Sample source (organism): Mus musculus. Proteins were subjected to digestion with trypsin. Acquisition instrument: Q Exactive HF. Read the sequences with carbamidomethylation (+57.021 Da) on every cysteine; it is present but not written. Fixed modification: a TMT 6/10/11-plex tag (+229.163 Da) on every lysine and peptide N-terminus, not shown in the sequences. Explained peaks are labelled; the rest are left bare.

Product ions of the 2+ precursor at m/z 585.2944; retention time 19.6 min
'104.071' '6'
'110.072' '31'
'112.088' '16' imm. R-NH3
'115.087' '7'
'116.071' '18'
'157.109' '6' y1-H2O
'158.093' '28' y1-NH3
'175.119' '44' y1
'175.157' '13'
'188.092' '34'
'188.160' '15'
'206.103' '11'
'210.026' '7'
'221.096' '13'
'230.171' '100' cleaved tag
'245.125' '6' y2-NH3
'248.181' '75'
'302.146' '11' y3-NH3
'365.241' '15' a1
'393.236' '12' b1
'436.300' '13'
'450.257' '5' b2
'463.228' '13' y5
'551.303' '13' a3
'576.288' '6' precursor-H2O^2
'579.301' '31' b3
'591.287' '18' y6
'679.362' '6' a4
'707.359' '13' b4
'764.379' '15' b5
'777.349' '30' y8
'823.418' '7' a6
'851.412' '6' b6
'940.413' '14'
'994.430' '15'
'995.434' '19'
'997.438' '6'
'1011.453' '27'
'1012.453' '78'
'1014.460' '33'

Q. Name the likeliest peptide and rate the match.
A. YGEQGSGSR [secure, 99%]

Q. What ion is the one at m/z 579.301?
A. The ion at m/z 579.301 is b3, corresponding to the first 3 residues (YGE), charge 1+.